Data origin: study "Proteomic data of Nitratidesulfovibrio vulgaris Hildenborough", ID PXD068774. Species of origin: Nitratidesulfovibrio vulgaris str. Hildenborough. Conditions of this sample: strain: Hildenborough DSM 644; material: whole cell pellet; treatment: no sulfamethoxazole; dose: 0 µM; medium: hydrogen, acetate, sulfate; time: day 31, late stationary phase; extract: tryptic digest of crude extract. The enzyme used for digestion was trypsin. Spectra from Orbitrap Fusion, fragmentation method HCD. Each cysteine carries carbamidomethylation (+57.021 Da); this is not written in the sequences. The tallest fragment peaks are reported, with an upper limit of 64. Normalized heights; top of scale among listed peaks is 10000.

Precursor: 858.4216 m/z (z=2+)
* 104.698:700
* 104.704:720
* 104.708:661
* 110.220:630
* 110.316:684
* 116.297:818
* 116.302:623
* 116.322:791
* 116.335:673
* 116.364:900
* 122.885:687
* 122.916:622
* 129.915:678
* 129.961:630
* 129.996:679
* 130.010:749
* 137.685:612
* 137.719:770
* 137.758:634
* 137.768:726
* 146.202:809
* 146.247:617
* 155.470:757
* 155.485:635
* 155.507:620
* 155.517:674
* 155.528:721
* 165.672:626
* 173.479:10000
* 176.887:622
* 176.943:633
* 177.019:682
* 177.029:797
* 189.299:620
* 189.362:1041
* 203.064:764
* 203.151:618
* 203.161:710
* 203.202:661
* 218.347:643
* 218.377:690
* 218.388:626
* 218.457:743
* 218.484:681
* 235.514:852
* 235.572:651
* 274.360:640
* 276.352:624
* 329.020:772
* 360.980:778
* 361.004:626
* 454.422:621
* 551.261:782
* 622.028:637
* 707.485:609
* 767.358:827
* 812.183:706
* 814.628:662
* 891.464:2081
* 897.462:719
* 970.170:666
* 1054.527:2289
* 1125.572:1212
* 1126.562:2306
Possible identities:
1) GSADFLAYSACLLAEK - 60%
2) none of these - 40%
Observed mass: 1714.829 Da
Ion assignments:
* 104.698:700 = n/a
* 104.704:720 = n/a
* 104.708:661 = n/a
* 110.220:630 = n/a
* 110.316:684 = n/a
* 116.297:818 = n/a
* 116.302:623 = n/a
* 116.322:791 = n/a
* 116.335:673 = n/a
* 116.364:900 = n/a
* 122.885:687 = n/a
* 122.916:622 = n/a
* 129.915:678 = n/a
* 129.961:630 = n/a
* 129.996:679 = n/a
* 130.010:749 = n/a
* 137.685:612 = n/a
* 137.719:770 = n/a
* 137.758:634 = n/a
* 137.768:726 = n/a
* 146.202:809 = n/a
* 146.247:617 = n/a
* 155.470:757 = n/a
* 155.485:635 = n/a
* 155.507:620 = n/a
* 155.517:674 = n/a
* 155.528:721 = n/a
* 165.672:626 = n/a
* 173.479:10000 = n/a
* 176.887:622 = n/a
* 176.943:633 = n/a
* 177.019:682 = n/a
* 177.029:797 = n/a
* 189.299:620 = n/a
* 189.362:1041 = n/a
* 203.064:764 = n/a
* 203.151:618 = n/a
* 203.161:710 = n/a
* 203.202:661 = n/a
* 218.347:643 = n/a
* 218.377:690 = n/a
* 218.388:626 = n/a
* 218.457:743 = n/a
* 218.484:681 = n/a
* 235.514:852 = n/a
* 235.572:651 = n/a
* 274.360:640 = n/a
* 276.352:624 = n/a
* 329.020:772 = n/a
* 360.980:778 = n/a
* 361.004:626 = n/a
* 454.422:621 = n/a
* 551.261:782 = n/a
* 622.028:637 = n/a
* 707.485:609 = n/a
* 767.358:827 = n/a
* 812.183:706 = n/a
* 814.628:662 = n/a
* 891.464:2081 = y8
* 897.462:719 = n/a
* 970.170:666 = n/a
* 1054.527:2289 = y9
* 1125.572:1212 = y10
* 1126.562:2306 = n/a